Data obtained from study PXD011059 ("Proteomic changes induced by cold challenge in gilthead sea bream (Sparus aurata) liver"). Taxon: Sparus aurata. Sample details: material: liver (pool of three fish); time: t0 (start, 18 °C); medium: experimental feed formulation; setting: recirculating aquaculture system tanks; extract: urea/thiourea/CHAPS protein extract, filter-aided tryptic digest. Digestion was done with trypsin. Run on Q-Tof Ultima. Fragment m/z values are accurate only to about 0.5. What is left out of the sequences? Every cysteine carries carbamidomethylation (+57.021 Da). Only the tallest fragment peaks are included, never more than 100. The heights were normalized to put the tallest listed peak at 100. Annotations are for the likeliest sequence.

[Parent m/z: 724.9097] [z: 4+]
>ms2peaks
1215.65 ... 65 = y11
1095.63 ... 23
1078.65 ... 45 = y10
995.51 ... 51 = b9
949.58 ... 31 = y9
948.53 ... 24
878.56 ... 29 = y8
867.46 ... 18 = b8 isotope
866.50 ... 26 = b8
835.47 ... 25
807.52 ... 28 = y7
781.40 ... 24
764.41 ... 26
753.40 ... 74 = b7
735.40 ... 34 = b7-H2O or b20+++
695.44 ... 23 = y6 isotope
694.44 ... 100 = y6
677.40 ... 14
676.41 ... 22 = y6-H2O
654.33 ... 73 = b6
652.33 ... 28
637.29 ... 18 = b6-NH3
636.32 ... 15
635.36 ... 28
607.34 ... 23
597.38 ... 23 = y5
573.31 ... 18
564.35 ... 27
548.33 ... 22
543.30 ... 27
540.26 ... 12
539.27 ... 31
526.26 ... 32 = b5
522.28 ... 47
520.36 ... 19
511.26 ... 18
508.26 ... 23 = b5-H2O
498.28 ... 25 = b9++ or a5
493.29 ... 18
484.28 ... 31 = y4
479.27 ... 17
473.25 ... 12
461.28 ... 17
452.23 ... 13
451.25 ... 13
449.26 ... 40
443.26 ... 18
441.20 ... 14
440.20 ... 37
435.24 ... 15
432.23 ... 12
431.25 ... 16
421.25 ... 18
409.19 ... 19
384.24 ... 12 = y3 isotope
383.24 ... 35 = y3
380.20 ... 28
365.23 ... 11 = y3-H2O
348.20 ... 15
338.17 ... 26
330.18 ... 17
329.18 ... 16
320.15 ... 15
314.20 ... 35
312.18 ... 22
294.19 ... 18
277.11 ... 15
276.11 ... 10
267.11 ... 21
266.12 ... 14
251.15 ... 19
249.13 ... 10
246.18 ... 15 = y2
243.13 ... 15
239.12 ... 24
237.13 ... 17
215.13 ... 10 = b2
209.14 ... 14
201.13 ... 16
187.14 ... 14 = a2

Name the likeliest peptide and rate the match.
{"TLSSHQVIEFLSLLLHEAALPLTHVK": 0.99}